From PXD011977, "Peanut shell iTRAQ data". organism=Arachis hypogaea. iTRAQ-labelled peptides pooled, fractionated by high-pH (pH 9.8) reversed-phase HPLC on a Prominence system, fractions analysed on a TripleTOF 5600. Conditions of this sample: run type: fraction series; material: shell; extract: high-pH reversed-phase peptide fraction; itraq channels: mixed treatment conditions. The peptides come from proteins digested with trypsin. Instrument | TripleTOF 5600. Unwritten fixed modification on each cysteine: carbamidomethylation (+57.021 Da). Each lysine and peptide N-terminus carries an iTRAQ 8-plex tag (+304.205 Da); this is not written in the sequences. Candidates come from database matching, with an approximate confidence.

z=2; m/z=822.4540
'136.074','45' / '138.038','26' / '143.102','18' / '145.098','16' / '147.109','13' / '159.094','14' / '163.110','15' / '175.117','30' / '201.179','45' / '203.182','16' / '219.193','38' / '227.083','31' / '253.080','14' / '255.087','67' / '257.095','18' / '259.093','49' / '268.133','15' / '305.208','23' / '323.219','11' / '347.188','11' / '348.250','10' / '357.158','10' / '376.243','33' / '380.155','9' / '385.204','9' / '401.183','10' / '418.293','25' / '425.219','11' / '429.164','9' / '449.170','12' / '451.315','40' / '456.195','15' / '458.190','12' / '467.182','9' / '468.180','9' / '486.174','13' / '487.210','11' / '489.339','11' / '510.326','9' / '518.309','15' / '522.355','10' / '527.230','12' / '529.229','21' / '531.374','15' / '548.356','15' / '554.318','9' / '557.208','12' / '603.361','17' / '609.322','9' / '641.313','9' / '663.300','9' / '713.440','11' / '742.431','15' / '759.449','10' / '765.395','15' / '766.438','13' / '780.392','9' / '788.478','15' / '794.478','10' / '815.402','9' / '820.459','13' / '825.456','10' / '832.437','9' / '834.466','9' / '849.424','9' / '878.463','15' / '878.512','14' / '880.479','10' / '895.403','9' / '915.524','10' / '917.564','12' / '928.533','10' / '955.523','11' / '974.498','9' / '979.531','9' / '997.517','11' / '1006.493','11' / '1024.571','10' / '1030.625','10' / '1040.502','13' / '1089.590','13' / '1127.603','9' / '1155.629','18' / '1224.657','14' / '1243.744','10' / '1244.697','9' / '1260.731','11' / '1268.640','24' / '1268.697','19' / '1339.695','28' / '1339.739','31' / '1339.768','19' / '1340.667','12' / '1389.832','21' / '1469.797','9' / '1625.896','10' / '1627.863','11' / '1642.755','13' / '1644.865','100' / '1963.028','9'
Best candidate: AINYLFTNIDR
Certainty: 90%
Calculated monoisotopic mass: 1642.8986 Da
Intensity explained: 13%
Order not shown by the fragments: N3-Y4, F6-D10
Peak labels:
- imm Y, 136.074
- y1+, 175.117
- a1+, 348.250
- b1+, 376.243
- b2+, 489.339
- y6+, 765.395
- b4+, 766.438
- y7+, 878.463
- b8-NH3+, 1224.657
- y10+, 1268.640
- b10+, 1469.797